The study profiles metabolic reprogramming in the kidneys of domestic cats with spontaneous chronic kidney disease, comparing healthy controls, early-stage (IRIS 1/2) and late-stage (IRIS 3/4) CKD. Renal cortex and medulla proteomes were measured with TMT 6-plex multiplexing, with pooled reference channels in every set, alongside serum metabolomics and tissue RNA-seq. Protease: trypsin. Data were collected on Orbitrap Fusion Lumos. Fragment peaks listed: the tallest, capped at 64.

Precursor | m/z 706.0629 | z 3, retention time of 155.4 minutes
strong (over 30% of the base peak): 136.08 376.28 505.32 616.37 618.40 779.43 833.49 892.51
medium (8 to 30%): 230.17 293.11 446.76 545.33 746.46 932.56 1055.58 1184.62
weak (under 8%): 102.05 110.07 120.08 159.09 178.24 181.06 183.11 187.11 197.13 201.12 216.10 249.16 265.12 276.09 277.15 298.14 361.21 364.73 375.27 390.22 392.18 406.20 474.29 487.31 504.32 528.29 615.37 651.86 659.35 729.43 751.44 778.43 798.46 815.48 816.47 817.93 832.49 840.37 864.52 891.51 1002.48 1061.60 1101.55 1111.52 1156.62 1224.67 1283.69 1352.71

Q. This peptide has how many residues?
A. 14 residues in total.

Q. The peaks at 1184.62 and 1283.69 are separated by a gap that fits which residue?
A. For a gap of 99.07, the match is valine (V), with residue mass 99.07.

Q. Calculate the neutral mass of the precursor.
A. Result 2115.167 Da; calc: (m/z − 1.00728) × 3.

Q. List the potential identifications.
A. {"(+229.16)-MLAAYLYEVSQLEK(+229.16)": 0.99}

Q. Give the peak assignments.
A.
mz,ion
376.28,y1 +K(+229.16)
505.32,y2 +E
618.40,y3 +L
746.46,y4 +Q
833.49,y5 +S
932.56,y6 +V
1061.60,y7 +E
1224.67,y8 +Y
361.21,b1 +(+229.16)-M
474.29,b2 +L
545.33,b3 +A
616.37,b4 +A
779.43,b5 +Y
892.51,b6 +L
1055.58,b7 +Y
1184.62,b8 +E
1283.69,b9 +V
487.31,y2-18
729.43,y4-17
364.73,y4-18^2
815.48,y5-18
816.47,y5-17
1352.71,b10-18
751.44,a5
864.52,a6
1156.62,a8
187.11,internal-VS
216.10,internal-SQ
249.16,internal-YL-28
265.12,internal-YE-28
277.15,internal-YL
293.11,internal-YE
392.18,internal-YEV
406.20,internal-LYE
102.05,immonium E
136.08,immonium Y
230.17,whole tag

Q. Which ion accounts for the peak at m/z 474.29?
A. At m/z 474.29 the ion is b2, which denotes the first 2 residues (ML), charge 1+.